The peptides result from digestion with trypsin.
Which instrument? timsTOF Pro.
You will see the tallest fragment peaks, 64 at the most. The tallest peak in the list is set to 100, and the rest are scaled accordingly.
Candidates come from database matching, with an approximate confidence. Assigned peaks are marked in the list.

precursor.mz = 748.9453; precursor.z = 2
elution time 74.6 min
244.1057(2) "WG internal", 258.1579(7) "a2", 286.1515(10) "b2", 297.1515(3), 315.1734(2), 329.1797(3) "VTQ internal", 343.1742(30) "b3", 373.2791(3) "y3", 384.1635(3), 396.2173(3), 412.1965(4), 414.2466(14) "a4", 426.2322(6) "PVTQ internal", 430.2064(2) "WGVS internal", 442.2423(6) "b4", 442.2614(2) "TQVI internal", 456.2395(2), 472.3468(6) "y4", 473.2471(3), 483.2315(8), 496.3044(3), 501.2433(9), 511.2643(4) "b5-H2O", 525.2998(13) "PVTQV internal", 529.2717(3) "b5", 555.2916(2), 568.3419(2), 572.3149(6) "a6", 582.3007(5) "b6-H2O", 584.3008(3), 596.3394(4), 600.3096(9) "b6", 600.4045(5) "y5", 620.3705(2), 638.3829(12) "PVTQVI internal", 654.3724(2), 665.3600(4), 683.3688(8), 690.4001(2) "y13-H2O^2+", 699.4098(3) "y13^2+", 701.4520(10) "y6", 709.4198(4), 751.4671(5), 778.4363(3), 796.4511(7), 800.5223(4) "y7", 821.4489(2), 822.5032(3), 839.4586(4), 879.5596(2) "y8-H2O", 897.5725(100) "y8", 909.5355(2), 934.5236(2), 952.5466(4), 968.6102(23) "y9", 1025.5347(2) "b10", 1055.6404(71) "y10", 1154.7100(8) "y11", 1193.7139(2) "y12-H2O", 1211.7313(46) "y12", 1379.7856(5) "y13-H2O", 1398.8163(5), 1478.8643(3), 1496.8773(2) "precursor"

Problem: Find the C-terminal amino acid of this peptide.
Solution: K = lysine.

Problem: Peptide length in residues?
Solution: 14 amino acid residues.

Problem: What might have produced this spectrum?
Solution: {"VWGVSAPVTQVIIK": "confident"}

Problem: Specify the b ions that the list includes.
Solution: b2, b3, b4, b5, b6 and b10.

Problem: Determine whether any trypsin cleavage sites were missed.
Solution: No missed sites.